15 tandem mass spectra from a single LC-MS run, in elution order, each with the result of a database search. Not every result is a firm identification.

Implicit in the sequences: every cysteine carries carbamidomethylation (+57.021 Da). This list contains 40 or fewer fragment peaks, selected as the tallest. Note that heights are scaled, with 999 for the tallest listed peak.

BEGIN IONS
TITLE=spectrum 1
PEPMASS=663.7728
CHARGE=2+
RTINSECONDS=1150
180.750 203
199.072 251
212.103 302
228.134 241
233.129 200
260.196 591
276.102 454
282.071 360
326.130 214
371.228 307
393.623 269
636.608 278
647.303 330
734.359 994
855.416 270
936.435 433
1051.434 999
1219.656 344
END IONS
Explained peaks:
| m/z | ion |
|---|---|
| 212.103 | b2-CH4SO |
| 260.196 | y2 |
| 276.102 | b2 |
| 371.228 | y3-H2O |
| 734.359 | y6 |
| 1051.434 | y9 |
Peptide: M[Oxidation]QDSDSEEEIK [probable]
Matched intensity: 52%
Organism: Leishmania mexicana
Neutral mass: 1325.531 Da

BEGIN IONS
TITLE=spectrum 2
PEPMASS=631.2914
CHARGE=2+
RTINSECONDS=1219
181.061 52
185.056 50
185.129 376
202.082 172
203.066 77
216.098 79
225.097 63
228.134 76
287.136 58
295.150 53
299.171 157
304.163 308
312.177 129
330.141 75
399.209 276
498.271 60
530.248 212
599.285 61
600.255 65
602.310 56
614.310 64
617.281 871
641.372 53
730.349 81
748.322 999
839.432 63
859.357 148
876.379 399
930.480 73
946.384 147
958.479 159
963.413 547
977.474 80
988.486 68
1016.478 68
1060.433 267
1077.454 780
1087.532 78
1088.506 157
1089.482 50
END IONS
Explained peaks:
| m/z | ion |
|---|---|
| 185.129 | b2 |
| 202.082 | int NS |
| 216.098 | int SQ |
| 225.097 | int SH |
| 228.134 | int IN |
| 295.150 | y2-NH3 |
| 299.171 | b3 |
| 312.177 | y2 |
| 330.141 | int NSQ |
| 399.209 | y3 |
| 530.248 | y4 |
| 600.255 | y5-NH3 |
| 617.281 | y5 |
| 748.322 | y6 |
| 859.357 | y7-NH3 |
| 876.379 | y7 |
| 946.384 | y8-NH3 |
| 963.413 | y8 |
| 1060.433 | y9-NH3 |
| 1077.454 | y9 |
Peptide: AINSQMSMSHR [secure]
Matched intensity: 77%
Neutral mass: 1260.568 Da

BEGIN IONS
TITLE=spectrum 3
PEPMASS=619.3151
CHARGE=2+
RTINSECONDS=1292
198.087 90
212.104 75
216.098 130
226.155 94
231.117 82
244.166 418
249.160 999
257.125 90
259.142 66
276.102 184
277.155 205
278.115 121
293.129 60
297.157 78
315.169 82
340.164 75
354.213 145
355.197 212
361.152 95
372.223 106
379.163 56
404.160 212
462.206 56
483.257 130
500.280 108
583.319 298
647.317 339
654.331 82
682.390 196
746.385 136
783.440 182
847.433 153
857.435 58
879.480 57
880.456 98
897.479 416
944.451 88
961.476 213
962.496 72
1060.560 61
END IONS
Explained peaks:
| m/z | ion |
|---|---|
| 198.087 | int NT-H2O |
| 216.098 | int NT |
| 226.155 | y2-H2O |
| 244.166 | y2 |
| 249.160 | a2 |
| 257.125 | int QQ |
| 259.142 | b2-H2O |
| 276.102 | int M[Oxidation]Q |
| 277.155 | b2 |
| 278.115 | int YN |
| 297.157 | int NTV-H2O |
| 315.169 | int NTV |
| 354.213 | y3-H2O |
| 355.197 | y3-NH3 |
| 361.152 | int YNT-H2O |
| 372.223 | y3 |
| 379.163 | int YNT |
| 404.160 | int M[Oxidation]QQ |
| 483.257 | y4-NH3 |
| 500.280 | y4 |
| 583.319 | y5-CH4SO |
| 647.317 | y5 |
| 682.390 | y6-CH4SO |
| 746.385 | y6 |
| 847.433 | y7 |
| 897.479 | y8-CH4SO |
| 944.451 | y8-NH3 |
| 961.476 | y8 |
Peptide: LYNTVM[Oxidation]QQPK [secure]
Matched intensity: 85%
Organism: Leishmania mexicana
Neutral mass: 1236.616 Da

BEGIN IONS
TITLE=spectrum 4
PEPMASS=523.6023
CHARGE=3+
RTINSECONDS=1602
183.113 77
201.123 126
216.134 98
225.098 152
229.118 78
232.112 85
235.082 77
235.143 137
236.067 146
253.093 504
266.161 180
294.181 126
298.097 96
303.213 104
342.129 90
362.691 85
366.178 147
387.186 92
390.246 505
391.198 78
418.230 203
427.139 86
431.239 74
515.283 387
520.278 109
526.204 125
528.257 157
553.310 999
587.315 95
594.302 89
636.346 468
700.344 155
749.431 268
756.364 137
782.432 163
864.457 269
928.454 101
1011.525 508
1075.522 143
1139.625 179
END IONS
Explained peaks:
| m/z | ion |
|---|---|
| 201.123 | a2 |
| 229.118 | b2 |
| 303.213 | y2 |
| 366.178 | b3 |
| 390.246 | y3 |
| 391.198 | int KFD |
| 528.257 | int DHKF |
| 553.310 | y4 |
| 636.346 | y5-CH4SO |
| 700.344 | y5 |
| 749.431 | y6-CH4SO |
| 756.364 | b6 |
| 864.457 | y7-CH4SO |
| 928.454 | y7 |
| 1011.525 | y8-CH4SO |
| 1075.522 | y8 |
| 1139.625 | y9-CH4SO |
Peptide: IDHKFDLM[Oxidation]YSKR [secure]
Matched intensity: 57%
Neutral mass: 1567.785 Da

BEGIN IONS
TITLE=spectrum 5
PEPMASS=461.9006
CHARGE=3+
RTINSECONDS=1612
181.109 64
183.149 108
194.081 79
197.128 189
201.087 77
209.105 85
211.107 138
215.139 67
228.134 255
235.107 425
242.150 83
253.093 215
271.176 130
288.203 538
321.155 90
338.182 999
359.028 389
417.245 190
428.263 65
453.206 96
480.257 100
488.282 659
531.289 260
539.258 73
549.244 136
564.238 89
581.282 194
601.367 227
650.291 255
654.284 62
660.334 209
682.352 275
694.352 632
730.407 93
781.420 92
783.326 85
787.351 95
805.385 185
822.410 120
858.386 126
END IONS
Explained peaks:
| m/z | ion |
|---|---|
| 253.093 | b2 |
| 271.176 | y2-NH3 |
| 288.203 | y2 |
| 417.245 | y3 |
| 488.282 | y4 |
| 539.258 | b5 |
| 601.367 | y5 |
| 654.284 | b6 |
| 730.407 | y6 |
| 783.326 | b7 |
Peptide: HDKTGDELAELR [secure]
Matched intensity: 28%
Neutral mass: 1382.680 Da
Apparently also in the isolation window: AAVTTFASR/2 at m/z 462.25, with b3 242.150, y4 480.257, y6 682.352, y7 781.420

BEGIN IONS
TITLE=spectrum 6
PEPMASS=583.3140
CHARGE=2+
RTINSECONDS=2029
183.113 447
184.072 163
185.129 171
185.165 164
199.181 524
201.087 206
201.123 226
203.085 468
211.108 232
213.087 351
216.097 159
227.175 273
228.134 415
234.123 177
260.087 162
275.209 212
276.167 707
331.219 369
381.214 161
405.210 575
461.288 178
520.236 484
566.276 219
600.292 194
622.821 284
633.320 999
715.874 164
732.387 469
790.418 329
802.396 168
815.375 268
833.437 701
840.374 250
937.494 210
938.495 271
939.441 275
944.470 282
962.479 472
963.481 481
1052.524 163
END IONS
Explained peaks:
| m/z | ion |
|---|---|
| 199.181 | a2 |
| 201.123 | y2-NH3 |
| 227.175 | b2 |
| 381.214 | y3 |
| 840.374 | y7 |
| 939.441 | y8 |
| 1052.524 | y9 |
Peptide: LLVTNEDYAK [favoured] or LNFSNQWKK picked at isotope +1 [outside chance]
Neutral mass: 1164.613 Da

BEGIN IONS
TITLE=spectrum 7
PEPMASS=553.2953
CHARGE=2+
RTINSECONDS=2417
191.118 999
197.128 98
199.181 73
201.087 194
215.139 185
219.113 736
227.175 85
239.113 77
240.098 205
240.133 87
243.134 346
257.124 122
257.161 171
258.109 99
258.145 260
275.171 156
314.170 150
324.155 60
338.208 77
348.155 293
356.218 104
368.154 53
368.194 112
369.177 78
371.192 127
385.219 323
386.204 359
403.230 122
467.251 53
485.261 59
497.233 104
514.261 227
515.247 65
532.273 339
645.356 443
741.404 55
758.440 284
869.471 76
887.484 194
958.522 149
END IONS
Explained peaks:
| m/z | ion |
|---|---|
| 191.118 | a2 |
| 199.181 | int LL-CO |
| 201.087 | int AE |
| 215.139 | int EL-CO |
| 219.113 | b2 |
| 227.175 | int LL |
| 240.098 | int EQ-H2O |
| 243.134 | int EL |
| 257.124 | int QQ |
| 257.161 | y2-H2O |
| 258.109 | int EQ |
| 258.145 | y2-NH3 |
| 275.171 | y2 |
| 314.170 | int AEL |
| 338.208 | int ELL-H2O |
| 348.155 | b3 |
| 356.218 | int ELL |
| 371.192 | int LEQ |
| 385.219 | y3-H2O |
| 386.204 | y3-NH3 |
| 403.230 | y3 |
| 485.261 | int ELLE |
| 514.261 | y4-H2O |
| 515.247 | y4-NH3 |
| 532.273 | y4 |
| 645.356 | y5 |
| 758.440 | y6 |
| 869.471 | y7-H2O |
| 887.484 | y7 |
| 958.522 | y8 |
Peptide: FAELLEQQK [probable]
Matched intensity: 90%
Neutral mass: 1104.576 Da

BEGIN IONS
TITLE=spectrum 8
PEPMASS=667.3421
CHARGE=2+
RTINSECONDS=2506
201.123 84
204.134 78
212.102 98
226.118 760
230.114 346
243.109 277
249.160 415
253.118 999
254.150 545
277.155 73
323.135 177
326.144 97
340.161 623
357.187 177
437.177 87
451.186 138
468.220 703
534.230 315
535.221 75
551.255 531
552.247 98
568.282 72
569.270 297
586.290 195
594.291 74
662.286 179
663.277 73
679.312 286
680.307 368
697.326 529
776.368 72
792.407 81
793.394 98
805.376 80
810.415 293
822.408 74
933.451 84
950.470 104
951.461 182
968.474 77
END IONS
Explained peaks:
| m/z | ion |
|---|---|
| 253.118 | y2 |
| 254.150 | b3-H2O |
| 340.161 | int PQN |
| 468.220 | int PQNQ |
| 569.270 | int PQNQT |
| 594.291 | b6-NH3 |
| 697.326 | int PQNQTQ |
| 822.408 | b8-H2O |
| 950.470 | b9-H2O |
| 951.461 | b9-NH3 |
| 968.474 | b9 |
Peptide: ASLPQNQTQLYA [uncertain]
Neutral mass: 1332.670 Da

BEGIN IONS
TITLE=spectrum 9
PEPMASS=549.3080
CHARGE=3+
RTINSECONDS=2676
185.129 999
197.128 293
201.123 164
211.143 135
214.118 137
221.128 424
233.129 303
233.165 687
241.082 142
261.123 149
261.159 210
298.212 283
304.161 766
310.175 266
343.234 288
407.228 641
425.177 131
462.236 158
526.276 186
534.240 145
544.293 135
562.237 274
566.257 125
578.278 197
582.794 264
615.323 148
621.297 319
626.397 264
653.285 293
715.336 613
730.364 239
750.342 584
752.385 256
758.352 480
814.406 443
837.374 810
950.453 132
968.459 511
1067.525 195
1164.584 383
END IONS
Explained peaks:
| m/z | ion |
|---|---|
| 185.129 | b2 |
| 298.212 | b3 |
| 310.175 | y2 |
| 407.228 | y3 |
| 425.177 | int TDHA |
| 526.276 | y4-H2O |
| 544.293 | y4 |
| 582.794 | y10^2 |
| 615.323 | y5 |
| 621.297 | int PVTDHA |
| 752.385 | y6 |
| 950.453 | y8-H2O |
| 968.459 | y8 |
| 1067.525 | y9 |
| 1164.584 | y10 |
Peptide: ALLALPVTDHAHPYK [secure]
Matched intensity: 37%
Organism: Leishmania mexicana
Neutral mass: 1644.902 Da
Apparently also in the isolation window: FLSPSFDER/2 at m/z 549.27, with b2 261.159, y2 304.161, y4 566.257, y5 653.285, y6 750.342, y7 837.374

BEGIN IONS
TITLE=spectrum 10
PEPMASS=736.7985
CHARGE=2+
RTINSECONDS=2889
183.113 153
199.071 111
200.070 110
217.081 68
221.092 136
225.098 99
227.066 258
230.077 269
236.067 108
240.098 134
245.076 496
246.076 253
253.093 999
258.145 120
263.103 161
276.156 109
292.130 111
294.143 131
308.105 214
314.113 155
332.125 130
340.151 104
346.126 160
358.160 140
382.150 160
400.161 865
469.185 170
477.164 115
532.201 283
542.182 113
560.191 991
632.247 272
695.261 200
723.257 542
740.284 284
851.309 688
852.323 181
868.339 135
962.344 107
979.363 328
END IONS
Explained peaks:
| m/z | ion |
|---|---|
| 225.098 | a2 |
| 230.077 | int DN |
| 253.093 | b2 |
| 263.103 | y2-NH3 |
| 292.130 | int YQ |
| 308.105 | int FC |
| 382.150 | b3-H2O |
| 400.161 | b3 |
| 532.201 | a4 |
| 542.182 | b4-H2O |
| 560.191 | b4 |
| 695.261 | a5 |
| 723.257 | b5 |
| 851.309 | b6 |
| 962.344 | b7-NH3 |
| 979.363 | b7 |
Peptide: DHFCYQQVDNF [secure]
Matched intensity: 60%
Organism: Leishmania mexicana
Neutral mass: 1471.582 Da

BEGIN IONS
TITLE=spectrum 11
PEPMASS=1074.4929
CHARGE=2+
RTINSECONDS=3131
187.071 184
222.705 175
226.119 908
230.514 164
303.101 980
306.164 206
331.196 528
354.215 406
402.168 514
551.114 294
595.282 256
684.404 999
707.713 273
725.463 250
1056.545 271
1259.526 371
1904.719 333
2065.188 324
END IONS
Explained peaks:
| m/z | ion |
|---|---|
| 226.119 | int PQ |
| 303.101 | b2 |
| 331.196 | y3 |
| 354.215 | int PQK |
| 402.168 | b3 |
| 684.404 | y6 |
Peptide: [Acetyl]-MEVNATLIDCCDPQKPSK [uncertain]
Neutral mass: 2146.971 Da

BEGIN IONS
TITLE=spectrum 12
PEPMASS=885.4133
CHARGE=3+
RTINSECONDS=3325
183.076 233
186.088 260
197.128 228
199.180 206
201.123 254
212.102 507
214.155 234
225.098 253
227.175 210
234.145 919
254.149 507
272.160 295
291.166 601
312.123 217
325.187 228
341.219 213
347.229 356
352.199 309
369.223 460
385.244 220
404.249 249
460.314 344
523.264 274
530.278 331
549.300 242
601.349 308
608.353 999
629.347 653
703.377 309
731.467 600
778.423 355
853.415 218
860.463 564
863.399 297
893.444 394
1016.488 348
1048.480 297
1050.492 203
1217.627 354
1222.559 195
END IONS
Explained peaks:
| m/z | ion |
|---|---|
| 186.088 | b2 |
| 225.098 | b3-H2O |
| 352.199 | y3-NH3 |
| 369.223 | y3 |
| 608.353 | y6 |
| 778.423 | y8-CH4SO |
| 893.444 | y9-CH4SO |
| 1217.627 | y12-CH4SO |
Peptide: NAGDPNILHYYDPNIDSM[Oxidation]PAAPPR [uncertain]
Neutral mass: 2653.218 Da

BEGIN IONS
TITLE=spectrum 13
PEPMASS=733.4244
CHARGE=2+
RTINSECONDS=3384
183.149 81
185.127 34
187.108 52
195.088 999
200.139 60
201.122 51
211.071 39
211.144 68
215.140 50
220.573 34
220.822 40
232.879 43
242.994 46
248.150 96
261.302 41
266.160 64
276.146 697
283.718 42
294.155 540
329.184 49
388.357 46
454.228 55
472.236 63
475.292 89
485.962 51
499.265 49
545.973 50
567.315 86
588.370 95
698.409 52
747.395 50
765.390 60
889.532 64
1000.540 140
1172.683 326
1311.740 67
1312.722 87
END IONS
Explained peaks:
| m/z | ion |
|---|---|
| 187.108 | int SV |
| 195.088 | b2 |
| 215.140 | int TI |
| 266.160 | a3 |
| 276.146 | b3-H2O |
| 294.155 | b3 |
| 329.184 | int LTN |
| 472.236 | int PSVST |
| 475.292 | y4 |
| 588.370 | y5 |
| 765.390 | b8 |
| 889.532 | y8 |
| 1172.683 | y11 |
| 1311.740 | y13-NH3 |
Peptide: HGVPSVSTILTNIK [probable]
Matched intensity: 71%
Organism: Leishmania mexicana
Neutral mass: 1464.834 Da

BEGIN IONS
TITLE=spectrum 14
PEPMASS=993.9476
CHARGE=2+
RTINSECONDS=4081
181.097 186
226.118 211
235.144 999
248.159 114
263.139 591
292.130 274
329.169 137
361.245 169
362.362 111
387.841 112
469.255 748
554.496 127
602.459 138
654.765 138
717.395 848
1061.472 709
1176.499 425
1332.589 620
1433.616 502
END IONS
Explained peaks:
| m/z | ion |
|---|---|
| 235.144 | a2 |
| 263.139 | b2 |
| 292.130 | int YQ |
| 469.255 | y3 |
| 1061.472 | y8 |
| 1176.499 | y9 |
| 1332.589 | y11 |
Peptide: YVYQTGVDSNEFDFFR [probable]
Matched intensity: 61%
Organism: Leishmania mexicana
Neutral mass: 1985.881 Da

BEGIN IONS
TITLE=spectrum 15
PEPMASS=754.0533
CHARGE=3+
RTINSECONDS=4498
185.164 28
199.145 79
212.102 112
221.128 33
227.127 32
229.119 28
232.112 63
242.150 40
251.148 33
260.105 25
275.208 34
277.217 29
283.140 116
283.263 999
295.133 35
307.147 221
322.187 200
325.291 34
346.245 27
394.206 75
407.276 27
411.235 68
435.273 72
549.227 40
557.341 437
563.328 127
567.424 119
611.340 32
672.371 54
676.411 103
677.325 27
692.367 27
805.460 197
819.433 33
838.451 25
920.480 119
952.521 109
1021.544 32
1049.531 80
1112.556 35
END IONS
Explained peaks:
| m/z | ion |
|---|---|
| 212.102 | int PN |
| 229.119 | int VE |
| 232.112 | int CV-CO |
| 242.150 | int IQ |
| 251.148 | int HI |
| 260.105 | int CV |
| 275.208 | y2 |
| 283.140 | int PNA |
| 322.187 | b3 |
| 346.245 | y3 |
| 407.276 | a4 |
| 411.235 | int PNAK |
| 435.273 | b4 |
| 557.341 | y5 |
| 563.328 | b5 |
| 672.371 | y6 |
| 676.411 | b6 |
| 805.460 | b7 |
| 819.433 | y7 |
| 920.480 | y8 |
| 952.521 | b8 |
| 1049.531 | y9 |
| 1112.556 | b9 |
Peptide: LAHIQLEFCVETFDPNAKK [secure]
Matched intensity: 53%
Neutral mass: 2259.138 Da

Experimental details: Taxonomy: Leishmania mexicana MHOM/GT/2001/U1103. Sample conditions: strain: MHOM/GT/2001/U1103 Cas9 T7; material: flagellar skeletons (axonemes) of promastigotes; genotype: parental (Cas9 T7); extract: detergent- and salt-insoluble flagellar skeleton fraction. The digestion used trypsin. How were the spectra acquired? On Q Exactive, using HCD.